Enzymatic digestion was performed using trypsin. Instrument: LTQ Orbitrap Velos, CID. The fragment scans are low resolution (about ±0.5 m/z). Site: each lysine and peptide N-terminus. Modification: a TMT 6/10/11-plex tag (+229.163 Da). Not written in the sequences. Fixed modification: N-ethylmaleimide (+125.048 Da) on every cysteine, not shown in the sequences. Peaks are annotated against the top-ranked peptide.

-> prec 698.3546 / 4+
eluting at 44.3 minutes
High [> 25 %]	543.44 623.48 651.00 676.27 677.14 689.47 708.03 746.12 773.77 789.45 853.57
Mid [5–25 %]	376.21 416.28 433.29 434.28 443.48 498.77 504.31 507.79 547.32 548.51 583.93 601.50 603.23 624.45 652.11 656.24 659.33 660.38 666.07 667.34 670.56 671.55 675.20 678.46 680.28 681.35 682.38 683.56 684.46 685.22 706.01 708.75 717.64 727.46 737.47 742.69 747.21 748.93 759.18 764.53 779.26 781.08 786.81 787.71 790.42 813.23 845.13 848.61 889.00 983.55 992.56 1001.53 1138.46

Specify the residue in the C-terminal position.
Lysine, written K.

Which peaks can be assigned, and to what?
376.21: y1; 433.29: y2; 547.32: y3; 676.27: y4; 789.45: y5; 623.48: y9^2+; 717.64: y11^2+; 746.12: y12^2+; 853.57: y14^2+; 889.00: y15^2+; 416.28: b2; 727.46: b5; 543.44: b9^2+; 651.00: b11^2+; 708.03: b13^2+; 773.77: b14^2+; 659.33: y4-17; 1001.53: b18^2+ or y7-18; 660.38: y4-17 isotope; 790.42: y5 isotope

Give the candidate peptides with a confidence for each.
SVPVDSAEAQSGGMPEETLENGK
Confidence: 99%

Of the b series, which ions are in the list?
b2, b5, b9, b11, b13 and b14.

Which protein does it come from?
ATP-dependent RNA helicase DDX18 (Ddx18, Q8K363), residues 60 to 82.